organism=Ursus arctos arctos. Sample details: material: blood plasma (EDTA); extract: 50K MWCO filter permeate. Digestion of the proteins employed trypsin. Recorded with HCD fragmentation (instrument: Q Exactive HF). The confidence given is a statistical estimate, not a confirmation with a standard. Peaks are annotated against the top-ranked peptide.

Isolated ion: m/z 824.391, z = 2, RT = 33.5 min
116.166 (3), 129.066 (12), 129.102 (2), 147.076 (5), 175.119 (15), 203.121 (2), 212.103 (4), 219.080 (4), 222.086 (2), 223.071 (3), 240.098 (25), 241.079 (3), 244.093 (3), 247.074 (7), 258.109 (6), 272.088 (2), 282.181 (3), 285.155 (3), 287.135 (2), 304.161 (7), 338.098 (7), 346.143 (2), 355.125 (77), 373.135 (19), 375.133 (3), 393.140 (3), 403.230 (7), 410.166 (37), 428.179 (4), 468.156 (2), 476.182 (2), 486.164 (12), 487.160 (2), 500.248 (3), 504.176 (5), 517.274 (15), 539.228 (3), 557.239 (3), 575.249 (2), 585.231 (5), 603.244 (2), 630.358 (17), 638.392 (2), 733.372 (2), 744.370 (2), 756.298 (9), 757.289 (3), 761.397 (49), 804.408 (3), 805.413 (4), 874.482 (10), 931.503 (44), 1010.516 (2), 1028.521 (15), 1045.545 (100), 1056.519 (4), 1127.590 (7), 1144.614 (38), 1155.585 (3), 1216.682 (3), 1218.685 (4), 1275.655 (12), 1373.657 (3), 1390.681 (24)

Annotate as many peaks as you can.
175.119 y1, 304.161 y2, 403.230 y3, 517.274 y4, 630.358 y5, 761.397 y6, 874.482 y7, 931.503 y8, 1045.545 y9, 1144.614 y10, 1275.655 y11, 1390.681 y12, 258.109 b2, 373.135 b3, 504.176 b4, 603.244 b5, 287.135 y2-17, 500.248 y4-17, 744.370 y6-17, 1028.521 y9-17, 1127.590 y10-17, 1373.657 y12-17, 240.098 b2-18, 241.079 b2-17, 355.125 b3-18, 486.164 b4-18, 585.231 b5-18, 756.298 b7-18, 757.289 b7-17, 476.182 a4, 575.249 a5, 219.080 internal-DM-28, 244.093 internal-QD, 247.074 internal-DM, 285.155 internal-NGI, 346.143 internal-DMV, 375.133 internal-QDM

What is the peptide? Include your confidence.
* EQDMVNGIMLNVER - 0.90

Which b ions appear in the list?
b2, b3, b4 and b5.